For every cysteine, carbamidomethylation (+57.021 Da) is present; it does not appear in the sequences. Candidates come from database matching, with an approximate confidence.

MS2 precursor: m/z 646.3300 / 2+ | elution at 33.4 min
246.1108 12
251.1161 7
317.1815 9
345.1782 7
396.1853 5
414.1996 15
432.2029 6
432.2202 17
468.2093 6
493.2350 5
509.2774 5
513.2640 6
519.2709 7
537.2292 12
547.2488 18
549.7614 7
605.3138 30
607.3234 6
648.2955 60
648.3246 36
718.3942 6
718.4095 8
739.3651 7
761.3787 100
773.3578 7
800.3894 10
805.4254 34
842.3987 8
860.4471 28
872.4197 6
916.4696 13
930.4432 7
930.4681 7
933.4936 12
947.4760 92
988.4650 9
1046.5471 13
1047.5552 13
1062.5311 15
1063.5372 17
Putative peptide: SSAVSVLTDEQR [0.99]
Molecular formula: C52H90N16O22
Explained intensity: 58%
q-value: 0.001
Precursor neutral mass: 1290.645 Da
Peptide ends: one end was not made by the enzyme
Explained peaks: y3 +EQR 432.2202; y4 +D 547.2488; y5 +T 648.2955; y6 +L 761.3787; y8 +SV 947.4760; y9 +V 1046.5471; b3 +SSA 246.1108; b4 +V 345.1782; b5 +S 432.2029; b9 860.4471; y8-NH3 930.4432; b5-H2O 414.1996; b6-H2O 513.2640; a4 317.1815; y9 iso1 1047.5552

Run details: Biological source: Adineta vaga. Sample details: material: whole animal soluble protein extract. Digestion was done with trypsin. Acquisition instrument: timsTOF Pro.